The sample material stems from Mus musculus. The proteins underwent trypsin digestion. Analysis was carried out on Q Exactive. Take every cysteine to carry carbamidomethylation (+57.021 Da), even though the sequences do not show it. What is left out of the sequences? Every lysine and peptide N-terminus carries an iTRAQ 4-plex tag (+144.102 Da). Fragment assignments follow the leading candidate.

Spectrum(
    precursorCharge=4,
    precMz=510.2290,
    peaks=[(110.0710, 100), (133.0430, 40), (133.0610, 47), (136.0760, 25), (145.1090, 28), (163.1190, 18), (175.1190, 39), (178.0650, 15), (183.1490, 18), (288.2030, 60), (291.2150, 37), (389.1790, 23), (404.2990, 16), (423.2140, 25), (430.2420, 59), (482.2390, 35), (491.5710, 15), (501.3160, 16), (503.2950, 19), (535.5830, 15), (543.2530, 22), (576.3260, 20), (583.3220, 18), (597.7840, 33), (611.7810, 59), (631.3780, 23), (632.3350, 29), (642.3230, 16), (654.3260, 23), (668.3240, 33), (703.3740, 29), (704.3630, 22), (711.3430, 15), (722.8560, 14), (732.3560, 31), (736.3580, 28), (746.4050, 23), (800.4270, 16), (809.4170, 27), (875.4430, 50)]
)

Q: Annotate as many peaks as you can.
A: 133.0610 is y1, 576.3260 is b4, 736.3580 is b5, 543.2530 is b8 2+, 611.7810 is b9 2+, 668.3240 is b10 2+, 491.5710 is b11 3+, 110.0710 is imm H, 133.0430 is imm C(cam), 145.1090 is cleaved tag

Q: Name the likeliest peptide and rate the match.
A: FIGNCHPDHLHCCIN
Est. probability: 0.99

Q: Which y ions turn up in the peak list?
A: y1.

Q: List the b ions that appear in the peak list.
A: b4, b5, b8, b9, b10 and b11.

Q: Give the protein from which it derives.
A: Beta-defensin 11 (Defb11, Q8R2I7), residues 55 to 69.

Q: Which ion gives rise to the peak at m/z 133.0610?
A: m/z 133.0610 = y1; the last residue (N), charge 1+.